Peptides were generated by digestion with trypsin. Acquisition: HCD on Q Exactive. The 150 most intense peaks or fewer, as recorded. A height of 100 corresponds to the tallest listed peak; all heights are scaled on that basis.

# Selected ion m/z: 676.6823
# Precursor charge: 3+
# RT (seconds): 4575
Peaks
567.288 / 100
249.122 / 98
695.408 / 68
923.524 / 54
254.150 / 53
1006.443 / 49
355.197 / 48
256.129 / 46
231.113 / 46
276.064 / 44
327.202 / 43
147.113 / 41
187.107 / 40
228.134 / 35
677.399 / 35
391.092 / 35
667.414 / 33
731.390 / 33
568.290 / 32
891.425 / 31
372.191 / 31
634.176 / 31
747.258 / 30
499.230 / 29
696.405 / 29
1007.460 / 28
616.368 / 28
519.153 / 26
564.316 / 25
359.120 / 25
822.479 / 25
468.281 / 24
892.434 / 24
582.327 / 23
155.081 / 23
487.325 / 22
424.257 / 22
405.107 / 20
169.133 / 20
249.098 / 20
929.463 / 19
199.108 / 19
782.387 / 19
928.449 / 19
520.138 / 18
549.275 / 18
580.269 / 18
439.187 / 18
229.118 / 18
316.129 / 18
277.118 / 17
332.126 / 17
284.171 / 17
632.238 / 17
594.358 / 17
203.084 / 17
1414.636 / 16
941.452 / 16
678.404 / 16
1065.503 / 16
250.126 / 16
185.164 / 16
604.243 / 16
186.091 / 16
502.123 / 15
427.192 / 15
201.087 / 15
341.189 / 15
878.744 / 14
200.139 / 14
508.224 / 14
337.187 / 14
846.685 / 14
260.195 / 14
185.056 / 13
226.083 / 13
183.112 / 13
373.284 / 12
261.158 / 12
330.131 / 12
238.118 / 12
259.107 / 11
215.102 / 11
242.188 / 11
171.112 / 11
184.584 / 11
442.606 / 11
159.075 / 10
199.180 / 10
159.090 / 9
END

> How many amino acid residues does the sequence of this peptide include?
19 amino acid residues.

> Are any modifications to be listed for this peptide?
Yes, specifically carbamidomethylation on C13.

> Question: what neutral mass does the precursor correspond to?
Computed: 2027.025 Da. Method: (m/z − 1.00728) × 3.

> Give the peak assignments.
{"147.11": "y1", "260.20": "y2", "373.28": "y3", "487.33": "y4", "616.37": "y5", "731.39": "y6", "891.43": "y7", "1006.44": "y8", "199.11": "b2", "256.13": "b3", "355.20": "b4", "468.28": "b5", "582.33": "b7", "695.41": "b8", "923.52": "b10", "242.19": "y2-18", "238.12": "b3-18", "337.19": "b4-18", "564.32": "b7-18", "171.11": "a2", "228.13": "a3", "327.20": "a4", "667.41": "a8", "254.15": "internal PGV", "330.13": "internal DVD", "359.12": "internal DEN", "391.09": "internal DC(cam)D", "405.11": "internal C(cam)DE", "424.26": "internal PGVIG", "519.15": "internal C(cam)DEN", "520.14": "internal DC(cam)DE", "696.41": "b8 isotope", "892.43": "y7 isotope"}

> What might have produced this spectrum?
TPGVIGGLLDVDC(cam)DENIIK
Assignment confidence: 99%

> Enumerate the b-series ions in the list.
b2, b3, b4, b5, b7, b8 and b10.

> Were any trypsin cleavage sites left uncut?
None were missed.